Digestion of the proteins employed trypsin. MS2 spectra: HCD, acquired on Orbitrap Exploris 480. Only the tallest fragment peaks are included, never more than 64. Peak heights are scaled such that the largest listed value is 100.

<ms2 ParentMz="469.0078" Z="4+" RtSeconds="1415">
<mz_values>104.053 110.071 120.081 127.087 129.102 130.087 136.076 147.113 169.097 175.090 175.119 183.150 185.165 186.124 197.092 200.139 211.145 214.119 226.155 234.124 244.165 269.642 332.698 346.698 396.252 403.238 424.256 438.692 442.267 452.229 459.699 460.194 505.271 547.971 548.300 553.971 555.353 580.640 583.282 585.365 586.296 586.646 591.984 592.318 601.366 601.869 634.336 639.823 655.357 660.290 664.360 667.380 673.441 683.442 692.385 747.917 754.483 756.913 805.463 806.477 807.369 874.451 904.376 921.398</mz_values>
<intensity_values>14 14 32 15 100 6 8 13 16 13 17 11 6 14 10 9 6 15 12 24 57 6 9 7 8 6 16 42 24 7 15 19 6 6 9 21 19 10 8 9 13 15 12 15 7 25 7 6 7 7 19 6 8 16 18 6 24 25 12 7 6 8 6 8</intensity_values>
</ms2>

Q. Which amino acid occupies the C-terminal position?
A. That is lysine (K).

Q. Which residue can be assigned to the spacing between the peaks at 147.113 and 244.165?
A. Taking the difference yields 97.052, in agreement with proline (P), residue mass 97.053.

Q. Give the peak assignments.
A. 147.11 y1 | 244.17 y2 | 442.27 y4 | 555.35 y5 | 683.44 y6 | 754.48 y7 | 664.36 y12²⁺ | 756.91 y14²⁺ | 553.97 y15³⁺ | 591.98 y16³⁺ | 214.12 b2 | 129.10 y1-H2O | 130.09 y1-NH3 | 226.16 y2-H2O | 424.26 y4-H2O | 655.36 y12-H2O²⁺ | 747.92 y14-H2O²⁺ | 197.09 b2-NH3 | 186.12 a2 | 120.08 F immonium | 592.32 y16³⁺ iso1

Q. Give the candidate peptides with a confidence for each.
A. VNFGKTEEDVAKLPTPK
Confidence: 0.99